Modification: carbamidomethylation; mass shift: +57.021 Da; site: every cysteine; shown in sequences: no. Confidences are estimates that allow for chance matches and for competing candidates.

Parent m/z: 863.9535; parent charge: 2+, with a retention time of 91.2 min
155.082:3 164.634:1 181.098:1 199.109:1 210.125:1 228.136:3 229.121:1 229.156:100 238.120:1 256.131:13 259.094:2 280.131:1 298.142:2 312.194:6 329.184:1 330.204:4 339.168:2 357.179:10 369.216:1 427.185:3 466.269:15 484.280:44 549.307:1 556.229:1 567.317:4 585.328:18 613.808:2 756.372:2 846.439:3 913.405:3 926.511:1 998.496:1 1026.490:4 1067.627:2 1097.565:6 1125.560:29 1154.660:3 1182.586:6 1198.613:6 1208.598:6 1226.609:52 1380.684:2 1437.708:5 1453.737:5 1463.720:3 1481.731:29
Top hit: QSVEESGGRLVTPTPGL
ID confidence: 0.80
Close rivals: QSVEESGGRLVTPTGPL (0.05)
Neutral mass: 1725.892 Da
Ions assigned, assuming the first:
b12-NH3 1226.61
y5 484.28
b11-NH3 1125.56
y6 585.33
y5-H2O 466.27
int TPG 256.13
y6-H2O 567.32
b10-NH3 1026.49
int PG 155.08
y12 1154.66
b9-NH3 913.41
b4-NH3 427.19
y11 1067.63
int EE 259.09
b3-NH3 298.14
b12-NH3^2+ 613.81
int TPG-H2O 238.12
int TP-H2O 181.10
int TP 199.11
b5-NH3 556.23
int VE 229.12
y4-H2O 369.22

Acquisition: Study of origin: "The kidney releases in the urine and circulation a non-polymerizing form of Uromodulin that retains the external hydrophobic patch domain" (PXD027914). Taxonomy: Homo sapiens. Conditions of this sample: method: Orbitrap Fusion Lumos, chymotrypsin digest, EThcD. Digestion enzyme: chymotrypsin. Precursor fragmentation: HCD.